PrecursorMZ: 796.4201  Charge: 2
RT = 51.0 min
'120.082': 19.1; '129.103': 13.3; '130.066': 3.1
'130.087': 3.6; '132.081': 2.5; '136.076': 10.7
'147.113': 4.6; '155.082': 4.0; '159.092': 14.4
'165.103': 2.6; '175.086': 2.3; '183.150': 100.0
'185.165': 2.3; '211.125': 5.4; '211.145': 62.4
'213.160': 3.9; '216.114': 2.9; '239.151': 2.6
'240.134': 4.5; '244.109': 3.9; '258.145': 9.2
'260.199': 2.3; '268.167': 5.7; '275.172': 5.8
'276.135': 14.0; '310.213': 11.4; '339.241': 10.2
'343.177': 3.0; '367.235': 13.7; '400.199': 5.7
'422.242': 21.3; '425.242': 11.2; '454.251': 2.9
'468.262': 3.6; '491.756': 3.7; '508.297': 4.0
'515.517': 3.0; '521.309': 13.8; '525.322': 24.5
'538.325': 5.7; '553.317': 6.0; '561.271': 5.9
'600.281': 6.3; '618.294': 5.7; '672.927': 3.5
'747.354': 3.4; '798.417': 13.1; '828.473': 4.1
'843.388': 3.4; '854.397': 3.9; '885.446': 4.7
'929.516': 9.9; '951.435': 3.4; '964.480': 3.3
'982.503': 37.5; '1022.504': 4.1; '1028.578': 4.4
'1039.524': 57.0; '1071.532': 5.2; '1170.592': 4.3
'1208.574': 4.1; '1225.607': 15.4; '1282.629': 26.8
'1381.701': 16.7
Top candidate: PIVGWGPSGGYVFQK (99%)
PTMs: none; Formula: C77H110N18O19; Mass error: +3.9 ppm; Matched intensity: 84%; Cleavages seen: 11 of 14; Protein: Methylenetetrahydrofolate reductase (NADPH) (MTHFR, P42898); Position in protein: 496-510; Species: Homo sapiens; Residues whose order the peaks leave open: P1-I2, G9-Y11
Explained peaks: 120.082 (imm(F)), 129.103 (y1-H2O), 130.087 (y1-NH3), 136.076 (imm(Y)), 147.113 (y1), 155.082 (internal GP), 159.092 (imm(W)), 183.150 (a2), 185.165 (internal IV-CO), 211.145 (b2), 213.160 (internal IV), 216.114 (internal GW-CO), 244.109 (internal GW), 258.145 (y2-NH3), 275.172 (y2), 276.135 (internal FQ), 310.213 (b3), 339.241 (a4), 343.177 (internal VGW), 367.235 (b4), 400.199 (internal VGWG), 422.242 (y3), 491.756 (y9++), 521.309 (y4), 525.322 (a5), 553.317 (b5), 561.271 (internal PSGGYV), 798.417 (y7), 885.446 (y8), 964.480 (y9-H2O), 982.503 (y9), 1022.504 (y10-NH3), 1039.524 (y10), 1071.532 (b11), 1170.592 (b12), 1208.574 (y11-NH3), 1225.607 (y11), 1282.629 (y12), 1381.701 (y13)

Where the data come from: Sample source (organism): Homo sapiens. How were the ions fragmented? By HCD.